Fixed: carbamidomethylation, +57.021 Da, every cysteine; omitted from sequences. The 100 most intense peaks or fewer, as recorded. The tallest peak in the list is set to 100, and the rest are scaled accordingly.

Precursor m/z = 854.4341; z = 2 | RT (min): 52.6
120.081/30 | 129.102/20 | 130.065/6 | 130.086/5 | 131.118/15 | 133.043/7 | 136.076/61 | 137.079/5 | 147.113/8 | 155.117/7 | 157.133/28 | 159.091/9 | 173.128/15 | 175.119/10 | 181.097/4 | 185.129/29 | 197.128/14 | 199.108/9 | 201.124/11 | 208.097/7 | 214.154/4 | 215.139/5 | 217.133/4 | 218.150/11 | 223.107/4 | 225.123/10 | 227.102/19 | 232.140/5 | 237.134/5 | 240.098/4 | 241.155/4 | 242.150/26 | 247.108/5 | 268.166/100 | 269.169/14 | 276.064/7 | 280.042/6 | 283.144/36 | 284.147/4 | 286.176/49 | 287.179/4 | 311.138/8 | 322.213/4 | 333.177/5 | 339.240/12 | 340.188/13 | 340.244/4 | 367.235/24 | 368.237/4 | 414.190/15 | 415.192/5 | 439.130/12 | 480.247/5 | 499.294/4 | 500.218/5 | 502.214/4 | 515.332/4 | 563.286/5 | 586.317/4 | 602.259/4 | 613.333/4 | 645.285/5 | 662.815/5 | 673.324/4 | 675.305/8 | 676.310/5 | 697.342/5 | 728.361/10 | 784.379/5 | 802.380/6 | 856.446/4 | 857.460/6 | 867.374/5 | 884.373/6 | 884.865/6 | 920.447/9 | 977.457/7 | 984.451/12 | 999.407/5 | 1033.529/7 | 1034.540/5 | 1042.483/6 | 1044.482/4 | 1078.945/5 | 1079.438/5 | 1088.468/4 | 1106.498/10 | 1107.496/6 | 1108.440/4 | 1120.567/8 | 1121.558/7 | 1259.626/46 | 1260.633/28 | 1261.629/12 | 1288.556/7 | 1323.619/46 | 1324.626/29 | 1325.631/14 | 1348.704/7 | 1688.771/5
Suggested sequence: ALTVPELTQQM[Oxidation]FDAK (65%) or AITVPELTQQM[Oxidation]FDAK (35%)
Neutral mass: 1706.854 Da
Matched peaks (best match): 147.113 = y1; 218.150 = y2; 333.177 = y3; 480.247 = y4; 984.451 = y8; 1323.619 = y11; 185.129 = b2; 286.176 = b3; 129.102 = y1-H2O; 130.086 = y1-NH3; 201.124 = y2-NH3; 563.286 = y5-CH4SO; 920.447 = y8-CH4SO; 1033.529 = y9-CH4SO; 1259.626 = y11-CH4SO; 268.166 = b3-H2O; 367.235 = b4-H2O; 157.133 = a2; 340.188 = int(PEL); 120.081 = immonium F; 269.169 = b3-H2O iso1; 287.179 = b3 iso1; 368.237 = b4-H2O iso1; 1034.540 = y9-CH4SO iso1; 1260.633 = y11-CH4SO iso1; 1261.629 = y11-CH4SO iso2; 1324.626 = y11 iso1; 1325.631 = y11 iso2

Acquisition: Sample origin: Elysia crispata. Recorded for this sample: material: mucus; time: adult. Peptides were produced with trypsin as the protease. Instrument used: Q Exactive. Fragmentation used: HCD.